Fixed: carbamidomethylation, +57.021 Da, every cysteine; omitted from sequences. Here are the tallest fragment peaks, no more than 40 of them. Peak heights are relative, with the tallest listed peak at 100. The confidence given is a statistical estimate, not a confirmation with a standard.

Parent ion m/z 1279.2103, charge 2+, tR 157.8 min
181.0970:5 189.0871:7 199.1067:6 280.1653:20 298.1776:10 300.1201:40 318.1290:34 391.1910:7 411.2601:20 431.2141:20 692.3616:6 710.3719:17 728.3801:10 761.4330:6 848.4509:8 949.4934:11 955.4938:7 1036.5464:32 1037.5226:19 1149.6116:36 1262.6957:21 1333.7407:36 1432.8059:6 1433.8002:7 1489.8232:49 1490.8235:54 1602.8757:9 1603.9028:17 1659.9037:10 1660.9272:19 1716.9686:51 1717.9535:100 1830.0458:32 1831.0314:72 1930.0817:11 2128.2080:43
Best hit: STELPTVLGGLGVAILSTSSGLLTDR
Assignment confidence: 99%
Formula: C111H193N29O39; Explained intensity: 66%; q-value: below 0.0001; Source protein: Small ribosomal subunit protein uS8 (rpsH, A0A4Y4B6G3); Position in protein: 91-116; Neutral mass: 2556.406 Da; Stretches of unproven order: S1-T2, P5-V7, S19-L23, T24-R26
Ions assigned: 181.0970 internal PT-H2O, 189.0871 b2, 199.1067 internal PT, 280.1653 internal PTV-H2O, 298.1776 internal PTV, 300.1201 b3-H2O, 318.1290 b3, 391.1910 y3, 411.2601 internal LPTV, 431.2141 b4, 710.3719 b7-H2O, 728.3801 b7, 848.4509 y8, 949.4934 y9, 955.4938 b10, 1036.5464 y10, 1149.6116 y11, 1262.6957 y12, 1333.7407 y13, 1432.8059 y14, 1433.8002 y14+i, 1489.8232 y15, 1490.8235 y15+i, 1602.8757 y16, 1659.9037 y17, 1716.9686 y18, 1830.0458 y19

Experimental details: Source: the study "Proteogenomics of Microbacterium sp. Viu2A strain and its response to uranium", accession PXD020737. Organism(s): Microbacterium sp. Sample conditions: strain: Viu2A. The peptides result from digestion with trypsin. The instrument in this experiment was Q Exactive HF.